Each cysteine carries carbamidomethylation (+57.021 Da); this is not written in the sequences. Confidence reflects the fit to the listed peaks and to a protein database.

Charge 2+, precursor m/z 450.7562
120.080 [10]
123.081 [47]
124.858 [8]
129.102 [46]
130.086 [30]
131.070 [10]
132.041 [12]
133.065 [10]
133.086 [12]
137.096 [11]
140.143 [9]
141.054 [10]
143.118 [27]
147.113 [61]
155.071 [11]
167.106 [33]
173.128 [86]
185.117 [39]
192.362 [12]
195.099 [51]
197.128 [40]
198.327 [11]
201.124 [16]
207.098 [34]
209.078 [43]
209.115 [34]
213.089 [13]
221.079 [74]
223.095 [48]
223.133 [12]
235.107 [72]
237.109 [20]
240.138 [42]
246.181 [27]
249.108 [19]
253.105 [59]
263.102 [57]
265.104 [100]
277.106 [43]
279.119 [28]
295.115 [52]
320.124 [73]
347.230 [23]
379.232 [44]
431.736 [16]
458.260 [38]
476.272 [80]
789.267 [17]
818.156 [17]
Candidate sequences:
1. (pyro)-QLTVETVK - firm
Modifications: cyclisation to pyroglutamate on the N-terminus
Chemical formula: C40H69N9O14
Precursor error: +1.6 ppm
Explained intensity: 20%
Bond coverage: 4 of 7
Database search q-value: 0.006
Source protein: Signal peptide peptidase A. Serine peptidase. MEROPS family S49 (Synpcc7942_1916, Q31LX3)
Protein's organism: Synechococcus elongatus
Residues the ladder does not order: Q1-V4
Ions assigned:
| m/z | ion |
|---|---|
| 476.272 | y4 |
| 147.113 | y1 |
| 129.102 | y1-H2O |
| 197.128 | a2 |
| 458.260 | y4-H2O |
| 130.086 | y1-NH3 |
| 246.181 | y2 |
| 347.230 | y3 |

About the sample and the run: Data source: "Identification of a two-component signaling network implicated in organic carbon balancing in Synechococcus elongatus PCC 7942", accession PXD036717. Sample species: Synechococcus elongatus PCC 7942 = FACHB-805. The sample was digested using trypsin. Run on Q Exactive. Fragment peaks have been charge-reduced to 1+ wherever their charge could be determined.